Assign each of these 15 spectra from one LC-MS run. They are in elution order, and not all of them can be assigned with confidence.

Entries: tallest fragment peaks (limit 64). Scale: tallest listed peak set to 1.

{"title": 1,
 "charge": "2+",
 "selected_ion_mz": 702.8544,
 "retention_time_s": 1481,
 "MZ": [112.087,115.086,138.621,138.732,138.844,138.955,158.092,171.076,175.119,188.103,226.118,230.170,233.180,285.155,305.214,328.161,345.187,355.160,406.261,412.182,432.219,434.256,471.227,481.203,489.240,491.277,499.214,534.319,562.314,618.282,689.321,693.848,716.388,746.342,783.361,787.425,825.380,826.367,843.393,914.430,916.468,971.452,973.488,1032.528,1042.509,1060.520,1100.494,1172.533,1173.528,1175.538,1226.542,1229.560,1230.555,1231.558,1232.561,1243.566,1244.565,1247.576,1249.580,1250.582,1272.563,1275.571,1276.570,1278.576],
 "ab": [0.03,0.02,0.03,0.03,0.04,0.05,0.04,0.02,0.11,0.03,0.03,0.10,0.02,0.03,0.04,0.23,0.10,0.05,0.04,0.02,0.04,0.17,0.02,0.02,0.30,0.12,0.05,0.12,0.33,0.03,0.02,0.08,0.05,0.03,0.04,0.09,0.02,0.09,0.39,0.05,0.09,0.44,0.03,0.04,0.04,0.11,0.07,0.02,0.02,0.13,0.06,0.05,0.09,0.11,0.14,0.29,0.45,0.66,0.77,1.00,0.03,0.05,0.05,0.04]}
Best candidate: (tmtpro)-EGAPGAEGSP(ox)GR
Reliability: 0.75
Precursor neutral mass: 1403.694 Da
Annotation: 971.452 [y11]; 843.393 [y9]; 562.314 [b3]; 489.240 [y5]; 328.161 [y3-NH3]; 434.256 [b1]; 491.277 [b2]; 534.319 [a3]; 175.119 [y1]; 1060.520 [b9]; 345.187 [y3]; 916.468 [b7]; 787.425 [b6]; 826.367 [y9-NH3]; 693.848 [precursor-H2O++]; 716.388 [b5]; 914.430 [y10]; 355.160 [internal PGAE]; 499.214 [internal PGAEGS]; 406.261 [a1]; 305.214 [intact tag]; 1032.528 [a9]; 432.219 [y4]; 1042.509 [b9-H2O]; 158.092 [y1-NH3]; 746.342 [y8]; 112.087 [immonium R-NH3]; 973.488 [b8]; 226.118 [internal GAP]; 618.282 [y6]; 412.182 [internal PGAEG]; 689.321 [y7]; 825.380 [y9-H2O]; 171.076 [internal P(ox)G]; 471.227 [y5-H2O]

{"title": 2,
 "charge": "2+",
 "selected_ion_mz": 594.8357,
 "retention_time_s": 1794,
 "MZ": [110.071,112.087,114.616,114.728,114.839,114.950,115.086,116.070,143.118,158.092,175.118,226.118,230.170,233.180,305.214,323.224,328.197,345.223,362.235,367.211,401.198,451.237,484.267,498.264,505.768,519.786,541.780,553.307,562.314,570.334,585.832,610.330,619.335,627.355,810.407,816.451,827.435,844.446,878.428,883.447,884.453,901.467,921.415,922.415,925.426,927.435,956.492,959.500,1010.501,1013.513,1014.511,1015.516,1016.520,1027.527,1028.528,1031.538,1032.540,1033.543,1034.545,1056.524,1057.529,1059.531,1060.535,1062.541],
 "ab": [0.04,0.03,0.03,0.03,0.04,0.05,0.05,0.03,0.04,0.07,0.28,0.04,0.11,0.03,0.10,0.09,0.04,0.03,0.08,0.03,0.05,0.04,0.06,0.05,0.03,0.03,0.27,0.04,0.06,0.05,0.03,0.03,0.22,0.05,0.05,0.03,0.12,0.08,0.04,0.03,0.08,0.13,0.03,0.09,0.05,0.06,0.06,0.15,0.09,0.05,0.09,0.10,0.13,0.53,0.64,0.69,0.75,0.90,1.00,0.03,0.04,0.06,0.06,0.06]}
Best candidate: (tmtpro)-GP(ox)SGPQGIR
Reliability: 0.75
Precursor neutral mass: 1187.657 Da
Annotation: 175.118 [y1]; 619.335 [b4]; 901.467 [b7]; 827.435 [y8]; 305.214 [intact tag]; 362.235 [b1]; 844.446 [b6]; 158.092 [y1-NH3]; 562.314 [b3]; 627.355 [y6]; 810.407 [y8-NH3]; 570.334 [y5]; 328.197 [y3-NH3]; 553.307 [y5-NH3]; 345.223 [y3]; 112.087 [immonium R-NH3]; 610.330 [y6-NH3]; 816.451 [a6]; 585.832 [precursor-H2O++]

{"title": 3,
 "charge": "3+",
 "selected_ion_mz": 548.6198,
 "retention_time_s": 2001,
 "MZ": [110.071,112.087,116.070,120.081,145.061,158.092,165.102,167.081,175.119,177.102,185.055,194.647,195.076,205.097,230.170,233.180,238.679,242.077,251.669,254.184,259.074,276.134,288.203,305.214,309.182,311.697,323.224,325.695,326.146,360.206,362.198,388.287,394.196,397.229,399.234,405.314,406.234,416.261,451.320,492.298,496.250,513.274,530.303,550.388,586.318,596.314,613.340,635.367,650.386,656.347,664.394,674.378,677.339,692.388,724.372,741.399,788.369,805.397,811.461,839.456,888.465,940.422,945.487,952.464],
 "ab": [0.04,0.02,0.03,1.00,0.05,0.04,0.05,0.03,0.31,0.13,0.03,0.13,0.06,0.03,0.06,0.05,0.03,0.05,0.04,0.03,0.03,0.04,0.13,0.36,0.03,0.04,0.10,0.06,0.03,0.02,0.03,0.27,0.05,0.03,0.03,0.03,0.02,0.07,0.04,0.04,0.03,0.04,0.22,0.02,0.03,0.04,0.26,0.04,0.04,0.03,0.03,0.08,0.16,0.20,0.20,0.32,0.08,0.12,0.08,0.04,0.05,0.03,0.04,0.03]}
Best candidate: (tmtpro)-KDSGFQM(ox)NQLR
Reliability: 0.65
Also possible: K(tmtpro)DSGFQM(ox)NQLR, 0.35
Precursor neutral mass: 1642.838 Da
Annotation for the first candidate: 120.081 [immonium F]; 305.214 [intact tag]; 741.399 [y6-CH4SO]; 175.119 [y1]; 613.340 [y5-CH4SO]; 530.303 [y4]; 692.388 [b4]; 677.339 [y5]; 177.102 [internal GF-CO]; 288.203 [y2]; 805.397 [y6]; 674.378 [b4-H2O]; 811.461 [a5]; 788.369 [y6-NH3]; 416.261 [y3]; 888.465 [y7-CH4SO]; 145.061 [internal SG]; 635.367 [b3]; 158.092 [y1-NH3]; 945.487 [y8-CH4SO]; 513.274 [y4-NH3]; 276.134 [internal FQ]; 839.456 [b5]; 664.394 [a4]; 309.182 [b3-H2O++]; 405.314 [a1]; 399.234 [y3-NH3]; 205.097 [internal GF]; 952.464 [y7]; 112.087 [immonium R-NH3]

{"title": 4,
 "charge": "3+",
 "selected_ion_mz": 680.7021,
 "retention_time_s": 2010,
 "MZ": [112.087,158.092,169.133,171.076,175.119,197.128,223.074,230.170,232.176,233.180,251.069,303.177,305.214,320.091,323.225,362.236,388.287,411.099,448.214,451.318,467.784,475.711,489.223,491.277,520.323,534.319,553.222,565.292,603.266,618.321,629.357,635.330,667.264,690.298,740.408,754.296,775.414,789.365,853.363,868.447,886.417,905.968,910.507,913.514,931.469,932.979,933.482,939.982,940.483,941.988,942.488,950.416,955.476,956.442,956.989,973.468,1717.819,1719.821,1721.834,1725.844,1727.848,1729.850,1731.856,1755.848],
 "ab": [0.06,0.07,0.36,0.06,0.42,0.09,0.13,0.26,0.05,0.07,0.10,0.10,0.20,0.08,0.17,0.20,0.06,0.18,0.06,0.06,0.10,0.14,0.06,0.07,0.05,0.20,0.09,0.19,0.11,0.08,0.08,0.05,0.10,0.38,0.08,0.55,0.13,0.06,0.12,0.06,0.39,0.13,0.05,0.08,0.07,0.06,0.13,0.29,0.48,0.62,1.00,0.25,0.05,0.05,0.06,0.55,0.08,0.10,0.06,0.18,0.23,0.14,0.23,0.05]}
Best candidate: (tmtpro)-GESGK(tmtpro)P(ox)GANGLSGER
Reliability: 0.70
Precursor neutral mass: 2039.084 Da
Annotation: 973.468 [y10]; 175.119 [y1]; 305.214 [intact tag]; 362.236 [b1]; 534.319 [b5++]; 775.414 [y13++]; 740.408 [b10++]; 618.321 [y6]; 491.277 [b2]; 158.092 [y1-NH3]; 112.087 [immonium R-NH3]; 448.214 [y4]; 956.442 [y10-NH3]; 635.330 [b4]

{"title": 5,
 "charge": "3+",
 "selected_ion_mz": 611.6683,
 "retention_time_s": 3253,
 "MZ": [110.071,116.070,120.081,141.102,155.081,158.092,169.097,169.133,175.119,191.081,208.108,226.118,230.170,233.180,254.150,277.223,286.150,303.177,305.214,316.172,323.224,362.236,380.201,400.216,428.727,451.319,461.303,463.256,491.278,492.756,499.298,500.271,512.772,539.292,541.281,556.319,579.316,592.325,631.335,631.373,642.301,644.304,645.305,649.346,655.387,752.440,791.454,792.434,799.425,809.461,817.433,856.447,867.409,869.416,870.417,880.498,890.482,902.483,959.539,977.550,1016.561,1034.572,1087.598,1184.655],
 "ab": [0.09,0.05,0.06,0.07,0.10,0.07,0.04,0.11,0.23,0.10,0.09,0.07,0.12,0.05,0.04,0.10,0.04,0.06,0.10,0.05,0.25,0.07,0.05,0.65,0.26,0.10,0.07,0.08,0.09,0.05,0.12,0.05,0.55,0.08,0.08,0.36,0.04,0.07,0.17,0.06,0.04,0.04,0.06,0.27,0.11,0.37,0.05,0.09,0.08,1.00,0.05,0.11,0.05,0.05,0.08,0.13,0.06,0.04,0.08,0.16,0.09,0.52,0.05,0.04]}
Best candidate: no reliable match
Precursor neutral mass: 1831.983 Da

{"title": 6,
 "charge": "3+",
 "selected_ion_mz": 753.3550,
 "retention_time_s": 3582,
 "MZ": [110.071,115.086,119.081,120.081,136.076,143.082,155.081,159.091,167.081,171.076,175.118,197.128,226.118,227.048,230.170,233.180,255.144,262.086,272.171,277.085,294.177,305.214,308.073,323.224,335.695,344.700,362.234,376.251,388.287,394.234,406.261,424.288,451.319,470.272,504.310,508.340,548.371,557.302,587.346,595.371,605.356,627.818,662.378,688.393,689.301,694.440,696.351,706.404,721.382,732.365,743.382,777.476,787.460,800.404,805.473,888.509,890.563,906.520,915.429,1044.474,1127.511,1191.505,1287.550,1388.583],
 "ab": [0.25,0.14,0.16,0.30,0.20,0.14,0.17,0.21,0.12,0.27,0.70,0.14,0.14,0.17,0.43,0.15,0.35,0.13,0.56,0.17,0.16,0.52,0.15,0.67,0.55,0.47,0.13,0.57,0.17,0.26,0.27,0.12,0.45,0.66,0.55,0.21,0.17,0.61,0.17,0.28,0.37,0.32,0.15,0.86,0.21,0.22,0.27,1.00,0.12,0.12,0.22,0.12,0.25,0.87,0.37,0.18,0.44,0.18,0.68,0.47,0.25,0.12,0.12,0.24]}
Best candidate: (tmtpro)-AQTTVTC(cam)M(ox)EN(deam)GWSPTPR isolated at M+1
Reliability: 0.90
Precursor neutral mass: 2257.043 Da (M+1 peak)
Annotation: 706.404 [b4]; 800.404 [y7]; 688.393 [b4-H2O]; 175.118 [y1]; 915.429 [y8]; 470.272 [y4]; 557.302 [y5]; 376.251 [b1]; 272.171 [y2]; 504.310 [b2]; 305.214 [intact tag]; 1044.474 [y9]; 605.356 [b3]; 805.473 [b5]; 255.144 [y2-NH3]; 1127.511 [y10-CH4SO]; 787.460 [b5-H2O]; 1388.583 [y12-CH4SO]; 743.382 [y6]; 159.091 [immonium W]; 888.509 [b6-H2O]; 906.520 [b6]; 587.346 [b3-H2O]; 277.085 [internal M(ox)E]; 308.073 [internal C(cam)M(ox)]; 262.086 [internal TC(cam)]; 777.476 [a5]; 1191.505 [y10]

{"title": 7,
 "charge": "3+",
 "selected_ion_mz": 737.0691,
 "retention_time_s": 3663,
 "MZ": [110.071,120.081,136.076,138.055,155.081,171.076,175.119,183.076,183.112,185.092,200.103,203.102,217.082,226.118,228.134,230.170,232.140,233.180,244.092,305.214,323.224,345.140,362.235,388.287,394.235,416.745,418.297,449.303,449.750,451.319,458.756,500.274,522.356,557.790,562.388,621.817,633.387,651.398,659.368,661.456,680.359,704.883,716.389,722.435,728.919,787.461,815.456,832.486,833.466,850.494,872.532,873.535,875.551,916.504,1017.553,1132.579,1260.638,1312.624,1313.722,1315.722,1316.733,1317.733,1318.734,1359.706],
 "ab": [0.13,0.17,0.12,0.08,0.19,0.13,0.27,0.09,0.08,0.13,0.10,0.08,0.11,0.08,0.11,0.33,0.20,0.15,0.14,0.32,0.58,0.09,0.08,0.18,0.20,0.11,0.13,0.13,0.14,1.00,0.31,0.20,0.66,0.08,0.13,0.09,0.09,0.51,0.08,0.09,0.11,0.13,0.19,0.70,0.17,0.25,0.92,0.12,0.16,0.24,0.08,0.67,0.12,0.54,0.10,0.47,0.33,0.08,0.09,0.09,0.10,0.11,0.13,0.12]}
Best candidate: (tmtpro)-Q(-nh3)VGSGVTTDQVQAEAK(tmtpro)
Reliability: 0.70
Precursor neutral mass: 2208.185 Da
Annotation: 451.319 [y1]; 815.456 [b6]; 722.435 [y4]; 522.356 [y2]; 916.504 [b7]; 651.398 [y3]; 1132.579 [b9]; 1260.638 [b10]; 305.214 [intact tag]; 787.461 [a6]; 850.494 [y5]; 716.389 [b5]; 833.466 [y5-NH3]; 244.092 [internal DQ]; 185.092 [internal TT-H2O]; 832.486 [y5-H2O]; 1359.706 [b11]; 217.082 [internal TD]; 228.134 [internal QV]; 416.745 [y5-H2O++]; 200.103 [internal QA]; 1017.553 [b8]; 633.387 [y3-H2O]; 345.140 [internal TDQ]; 203.102 [internal TT]; 659.368 [b4]

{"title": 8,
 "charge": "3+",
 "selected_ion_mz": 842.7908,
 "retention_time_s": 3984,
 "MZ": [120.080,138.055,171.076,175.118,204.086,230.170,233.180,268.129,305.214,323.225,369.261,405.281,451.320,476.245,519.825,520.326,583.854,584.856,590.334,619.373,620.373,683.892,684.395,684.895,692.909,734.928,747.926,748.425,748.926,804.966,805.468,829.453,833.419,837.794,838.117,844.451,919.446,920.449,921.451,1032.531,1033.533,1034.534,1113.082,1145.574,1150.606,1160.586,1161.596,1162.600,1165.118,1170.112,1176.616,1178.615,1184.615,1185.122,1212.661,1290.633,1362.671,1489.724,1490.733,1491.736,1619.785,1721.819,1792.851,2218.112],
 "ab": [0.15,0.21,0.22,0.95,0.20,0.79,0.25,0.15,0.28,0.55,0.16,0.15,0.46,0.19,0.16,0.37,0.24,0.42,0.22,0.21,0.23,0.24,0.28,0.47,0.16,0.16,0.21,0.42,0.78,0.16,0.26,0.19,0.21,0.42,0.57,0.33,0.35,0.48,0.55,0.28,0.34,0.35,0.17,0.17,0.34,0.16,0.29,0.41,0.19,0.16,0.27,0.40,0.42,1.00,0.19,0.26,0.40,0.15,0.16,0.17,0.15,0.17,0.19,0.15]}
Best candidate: (tmtpro)-K(tmtpro)ATQ(deam)QAEQLSNELATER
Reliability: 0.85
Also possible: (tmtpro)-K(tmtpro)ATQQ(deam)AEQLSNELATER, 0.10
Precursor neutral mass: 2525.351 Da
Annotation for the first candidate: 175.118 [y1]; 1034.534 [y9 2nd isotope]; 919.446 [y8]; 1033.533 [y9 isotope]; 305.214 [intact tag]; 1032.531 [y9]; 684.395 [b7++ isotope]; 583.854 [b5++]; 683.892 [b7++]; 747.926 [b8++]; 619.373 [b6++]; 476.245 [y4]; 369.261 [b1++]; 519.825 [b4++]; 1160.586 [y10]

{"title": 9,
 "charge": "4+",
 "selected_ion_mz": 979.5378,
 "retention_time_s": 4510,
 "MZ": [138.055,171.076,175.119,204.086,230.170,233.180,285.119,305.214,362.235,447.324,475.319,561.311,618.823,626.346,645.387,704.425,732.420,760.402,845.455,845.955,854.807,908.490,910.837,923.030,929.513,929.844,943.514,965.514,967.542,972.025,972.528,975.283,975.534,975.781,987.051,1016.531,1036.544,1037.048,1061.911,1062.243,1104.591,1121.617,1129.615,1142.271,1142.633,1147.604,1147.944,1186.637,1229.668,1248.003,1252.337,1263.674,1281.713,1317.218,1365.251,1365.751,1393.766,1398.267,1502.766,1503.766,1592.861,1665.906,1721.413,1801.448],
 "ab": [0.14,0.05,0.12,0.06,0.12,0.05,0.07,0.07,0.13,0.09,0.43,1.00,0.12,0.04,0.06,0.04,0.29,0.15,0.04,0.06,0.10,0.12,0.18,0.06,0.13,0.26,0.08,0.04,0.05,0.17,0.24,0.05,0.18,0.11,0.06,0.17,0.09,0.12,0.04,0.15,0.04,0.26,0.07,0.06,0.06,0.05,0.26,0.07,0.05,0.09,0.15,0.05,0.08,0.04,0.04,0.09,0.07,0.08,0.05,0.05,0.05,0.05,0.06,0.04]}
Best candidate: (tmtpro)-GLP(ox)GSP(ox)GNIGPAGK(tmtpro)EGPVGLP(ox)GIDGRP(ox)GPIGPAGAR
Reliability: 0.35
Precursor neutral mass: 3914.122 Da
Annotation: 561.311 [y12++]; 475.319 [b2]; 732.420 [b5]; 929.844 [y27+++ isotope]; 1121.617 [y12]; 972.528 [y21++ isotope]; 975.534 [precursor-NH3++++ isotope]; 1016.531 [b8]; 972.025 [y21++]; 760.402 [y16++]; 929.513 [y27+++]; 362.235 [b1]; 908.490 [y10]; 1037.048 [y22++ isotope]; 175.119 [y1]; 618.823 [y13++]; 975.781 [precursor-NH3++++ 2nd isotope]; 447.324 [a2]; 1365.751 [y26++ isotope]; 1036.544 [y22++]; 943.514 [y20++]; 1129.615 [b9]; 305.214 [intact tag]; 1393.766 [y27++]; 1186.637 [b10]; 285.119 [internal P(ox)GN]; 987.051 [b15++]; 645.387 [b4]; 171.076 [internal P(ox)G]; 1503.766 [y16-NH3 isotope]; 1147.604 [y34+++]; 975.283 [precursor-NH3++++]; 1502.766 [y16-NH3]; 1365.251 [y26++]; 1061.911 [y31+++]; 1104.591 [y12-NH3]; 704.425 [a5]

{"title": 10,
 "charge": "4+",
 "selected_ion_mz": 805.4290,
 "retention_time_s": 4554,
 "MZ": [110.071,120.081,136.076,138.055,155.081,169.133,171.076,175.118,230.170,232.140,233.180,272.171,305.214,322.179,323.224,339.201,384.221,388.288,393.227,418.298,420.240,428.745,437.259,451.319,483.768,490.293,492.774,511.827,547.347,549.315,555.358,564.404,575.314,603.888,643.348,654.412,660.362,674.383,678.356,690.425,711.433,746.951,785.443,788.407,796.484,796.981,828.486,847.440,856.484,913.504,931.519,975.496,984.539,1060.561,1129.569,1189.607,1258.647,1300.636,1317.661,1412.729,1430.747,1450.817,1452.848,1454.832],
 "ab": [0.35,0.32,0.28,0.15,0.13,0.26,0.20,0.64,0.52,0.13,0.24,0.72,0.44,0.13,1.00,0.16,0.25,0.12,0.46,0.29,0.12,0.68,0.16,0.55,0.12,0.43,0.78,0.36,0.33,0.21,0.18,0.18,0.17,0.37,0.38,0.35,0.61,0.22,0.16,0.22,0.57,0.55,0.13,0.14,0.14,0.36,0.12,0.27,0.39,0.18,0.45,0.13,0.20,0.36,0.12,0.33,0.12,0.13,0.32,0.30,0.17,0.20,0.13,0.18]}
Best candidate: (tmtpro)-LHTEAQIQEEGTVVELTGRQSSEITR isolated at M+3
Reliability: 0.90
Precursor neutral mass: 3217.687 Da (M+3 peak)
Annotation: 492.774 [b6++]; 428.745 [b5++]; 175.118 [y1]; 393.227 [b4++]; 305.214 [intact tag]; 856.484 [b5]; 110.071 [immonium H]; 418.298 [b1]; 384.221 [b4-H2O++]; 549.315 [b7++]; 984.539 [b6]; 555.358 [b2]; 785.443 [b4]; 828.486 [a5]; 483.768 [b6-H2O++]

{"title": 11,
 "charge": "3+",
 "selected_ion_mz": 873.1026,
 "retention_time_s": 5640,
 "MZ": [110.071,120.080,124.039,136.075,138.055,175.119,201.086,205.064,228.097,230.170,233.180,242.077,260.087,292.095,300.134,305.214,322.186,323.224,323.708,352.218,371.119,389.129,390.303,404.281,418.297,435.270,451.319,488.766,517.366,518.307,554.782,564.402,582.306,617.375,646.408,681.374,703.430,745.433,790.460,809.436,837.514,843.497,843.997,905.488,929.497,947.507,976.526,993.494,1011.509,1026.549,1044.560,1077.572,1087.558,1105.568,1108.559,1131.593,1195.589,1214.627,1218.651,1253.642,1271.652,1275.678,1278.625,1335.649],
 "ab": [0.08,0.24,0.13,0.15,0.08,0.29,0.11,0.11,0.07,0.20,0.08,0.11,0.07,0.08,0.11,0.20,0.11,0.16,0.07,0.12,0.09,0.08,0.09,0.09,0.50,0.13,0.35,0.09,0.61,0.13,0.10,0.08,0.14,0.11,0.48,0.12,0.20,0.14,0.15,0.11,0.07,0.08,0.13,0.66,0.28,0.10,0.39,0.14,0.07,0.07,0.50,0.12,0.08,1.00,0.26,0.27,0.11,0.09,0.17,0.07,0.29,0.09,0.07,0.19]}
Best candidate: (tmtpro)-IVEGSDAEIGM(ox)SPWQVM(diox)LFR
Reliability: 0.60
Also possible: (tmtpro)-IVEGSDAEIGM(ox)SPW(diox)QVMLFR, 0.30
Precursor neutral mass: 2616.286 Da
Annotation for the first candidate: 1105.568 [b8]; 905.488 [b6]; 517.366 [b2]; 418.297 [b1]; 646.408 [b3]; 976.526 [b7]; 175.119 [y1]; 1108.559 [y8]; 120.080 [immonium F]; 305.214 [intact tag]; 703.430 [b4]; 1335.649 [y11-CH4SO]; 1218.651 [b9]; 790.460 [b5]; 435.270 [y3]; 1077.572 [a8]; 1195.589 [y9]; 242.077 [internal GSD-H2O]; 205.064 [internal GM(ox)]; 201.086 [internal AE]; 322.186 [y2]; 554.782 [y8++]; 390.303 [a1]; 1275.678 [b10]; 292.095 [internal GM(ox)S]; 389.129 [internal EGSD]; 1087.558 [b8-H2O]; 1011.509 [y7]; 260.087 [internal GSD]; 1278.625 [y10-CH4SO]

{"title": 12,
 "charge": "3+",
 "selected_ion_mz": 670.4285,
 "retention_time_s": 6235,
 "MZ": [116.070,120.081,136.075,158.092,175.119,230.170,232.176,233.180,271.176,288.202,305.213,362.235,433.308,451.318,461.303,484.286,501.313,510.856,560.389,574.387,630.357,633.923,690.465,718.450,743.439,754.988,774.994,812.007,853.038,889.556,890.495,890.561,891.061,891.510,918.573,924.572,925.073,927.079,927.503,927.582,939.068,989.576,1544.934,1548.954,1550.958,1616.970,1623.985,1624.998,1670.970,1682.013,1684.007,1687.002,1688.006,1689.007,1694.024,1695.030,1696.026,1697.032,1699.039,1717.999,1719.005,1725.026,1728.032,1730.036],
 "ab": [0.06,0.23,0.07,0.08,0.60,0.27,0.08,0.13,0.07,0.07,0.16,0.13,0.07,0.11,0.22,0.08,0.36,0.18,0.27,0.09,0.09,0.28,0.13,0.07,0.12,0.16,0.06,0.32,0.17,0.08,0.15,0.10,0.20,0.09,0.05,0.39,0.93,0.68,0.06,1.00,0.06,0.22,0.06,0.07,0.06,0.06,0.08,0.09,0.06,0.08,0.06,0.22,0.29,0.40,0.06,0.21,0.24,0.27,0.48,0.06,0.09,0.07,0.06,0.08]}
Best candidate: no peptide assigned
Precursor neutral mass: 2008.264 Da

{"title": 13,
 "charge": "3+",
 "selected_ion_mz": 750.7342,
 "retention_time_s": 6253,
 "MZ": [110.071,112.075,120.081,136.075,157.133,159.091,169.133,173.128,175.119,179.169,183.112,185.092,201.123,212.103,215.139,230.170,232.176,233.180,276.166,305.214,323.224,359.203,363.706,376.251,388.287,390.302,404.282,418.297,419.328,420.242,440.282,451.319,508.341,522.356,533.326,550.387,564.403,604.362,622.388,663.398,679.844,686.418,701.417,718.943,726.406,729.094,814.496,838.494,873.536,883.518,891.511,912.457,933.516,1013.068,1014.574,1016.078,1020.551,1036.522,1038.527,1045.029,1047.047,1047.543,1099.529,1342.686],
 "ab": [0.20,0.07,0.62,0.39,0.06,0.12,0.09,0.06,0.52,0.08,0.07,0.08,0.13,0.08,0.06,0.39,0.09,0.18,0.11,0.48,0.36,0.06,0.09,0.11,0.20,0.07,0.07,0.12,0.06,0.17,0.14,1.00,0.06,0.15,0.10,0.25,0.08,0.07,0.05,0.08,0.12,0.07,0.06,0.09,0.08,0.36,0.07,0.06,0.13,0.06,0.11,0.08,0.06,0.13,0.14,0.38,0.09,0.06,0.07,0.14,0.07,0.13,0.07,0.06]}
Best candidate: (tmtpro)-ASSIIDELFQDRFFTR isolated at M+1
Reliability: 0.85
Precursor neutral mass: 2249.181 Da (M+1 peak)
Annotation: 120.081 [immonium F]; 175.119 [y1]; 305.214 [intact tag]; 679.844 [y10++]; 891.511 [b6]; 276.166 [y2]; 376.251 [b1]; 1020.551 [b7]; 363.706 [y5++]; 726.406 [y5]; 663.398 [b4]; 1099.529 [y8-NH3]

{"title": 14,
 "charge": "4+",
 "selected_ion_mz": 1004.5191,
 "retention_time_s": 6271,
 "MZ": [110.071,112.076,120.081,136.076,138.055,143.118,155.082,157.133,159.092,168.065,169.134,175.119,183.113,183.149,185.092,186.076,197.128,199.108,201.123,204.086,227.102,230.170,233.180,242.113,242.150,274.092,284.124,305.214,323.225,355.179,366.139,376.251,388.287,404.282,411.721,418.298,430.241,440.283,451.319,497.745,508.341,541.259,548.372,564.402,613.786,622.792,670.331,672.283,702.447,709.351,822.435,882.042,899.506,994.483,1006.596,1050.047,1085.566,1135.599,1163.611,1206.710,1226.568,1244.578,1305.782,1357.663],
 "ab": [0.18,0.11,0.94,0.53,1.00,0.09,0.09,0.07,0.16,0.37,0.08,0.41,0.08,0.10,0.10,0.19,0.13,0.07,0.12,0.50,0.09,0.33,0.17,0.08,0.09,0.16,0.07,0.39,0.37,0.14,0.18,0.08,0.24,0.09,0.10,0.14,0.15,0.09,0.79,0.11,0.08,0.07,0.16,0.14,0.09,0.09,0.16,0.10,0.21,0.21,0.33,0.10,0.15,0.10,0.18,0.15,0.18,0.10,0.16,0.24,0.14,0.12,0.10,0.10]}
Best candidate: (tmtpro)-EM(ox)QLDGYSIFAIGVADADYSELVSIGSK(tmtpro)PSAR isolated at M+1
Reliability: 0.90
Precursor neutral mass: 4014.047 Da (M+1 peak)
Annotation: 120.081 [immonium F]; 136.076 [immonium Y]; 175.119 [y1]; 305.214 [intact tag]; 822.435 [b4]; 1206.710 [y9]; 709.351 [b3]; 1085.566 [y18++]; 1006.596 [y7]; 1163.611 [y20++]; 899.506 [y14++]; 430.241 [y4]; 1050.047 [y17++]; 1226.568 [b8-H2O]; 1244.578 [b8]; 994.483 [b6]; 1357.663 [b9]; 1305.782 [y10]; 242.150 [internal AIG]

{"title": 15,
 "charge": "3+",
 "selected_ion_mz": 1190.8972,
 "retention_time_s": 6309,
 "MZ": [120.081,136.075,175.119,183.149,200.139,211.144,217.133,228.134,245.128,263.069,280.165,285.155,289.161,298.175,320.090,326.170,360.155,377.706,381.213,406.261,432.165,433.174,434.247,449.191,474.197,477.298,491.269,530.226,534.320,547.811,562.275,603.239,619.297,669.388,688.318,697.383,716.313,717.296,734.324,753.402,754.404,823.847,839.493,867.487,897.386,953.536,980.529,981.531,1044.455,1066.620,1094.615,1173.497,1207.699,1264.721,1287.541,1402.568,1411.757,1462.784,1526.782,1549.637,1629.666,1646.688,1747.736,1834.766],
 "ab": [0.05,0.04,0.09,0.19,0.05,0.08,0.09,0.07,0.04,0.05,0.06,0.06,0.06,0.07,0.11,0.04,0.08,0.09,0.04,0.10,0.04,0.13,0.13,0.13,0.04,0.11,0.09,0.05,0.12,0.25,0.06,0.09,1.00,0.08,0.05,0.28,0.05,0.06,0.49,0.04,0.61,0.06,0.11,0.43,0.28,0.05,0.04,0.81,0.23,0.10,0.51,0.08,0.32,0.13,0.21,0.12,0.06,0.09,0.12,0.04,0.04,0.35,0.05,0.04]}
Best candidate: (tmtpro)-TAGYGINILGM(ox)DPLSTPFDNEFYN(deam)GLC(cam)NR
Reliability: 0.99
Precursor neutral mass: 3569.670 Da
Annotation: 619.297 [y5]; 981.531 [b7]; 754.404 [b5]; 1094.615 [b8]; 734.324 [y6]; 867.487 [b6]; 1646.688 [y13]; 1207.699 [b9]; 697.383 [b4]; 897.386 [y7]; 1044.455 [y8]; 1287.541 [y10]; 183.149 [internal PL-CO]; 433.174 [internal LGM(ox)D]; 449.191 [y3]; 1264.721 [b10]; 534.320 [b3]; 1526.782 [b12]; 1402.568 [y11]; 477.298 [b2]; 320.090 [internal GM(ox)D]; 839.493 [a6]; 406.261 [b1]; 1066.620 [a8]; 1462.784 [b12-CH4SO]; 217.133 [internal PF-CO]; 175.119 [y1]; 603.239 [internal PFDNE]; 1173.497 [y9]; 211.144 [internal PL]; 360.155 [internal PFD]; 669.388 [a4]; 298.175 [internal PLS]; 228.134 [internal IN]; 289.161 [y2]; 823.847 [y13++]; 280.165 [internal PLS-H2O]; 1411.757 [b11]; 562.275 [y4]; 717.296 [y6-NH3]; 285.155 [internal GIN]; 200.139 [internal IN-CO]; 263.069 [internal M(ox)D]; 953.536 [a7]; 1747.736 [y14]; 120.081 [immonium F]; 326.170 [internal DPL]; 245.128 [internal PF]; 136.075 [immonium Y]; 1834.766 [y15]; 432.165 [y3-NH3]; 474.197 [internal PFDN]; 1629.666 [y13-NH3]; 1549.637 [y12]

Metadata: The sample analysed here came from Homo sapiens. Protease used: trypsin. Which instrument and fragmentation? Orbitrap Exploris 480 and HCD.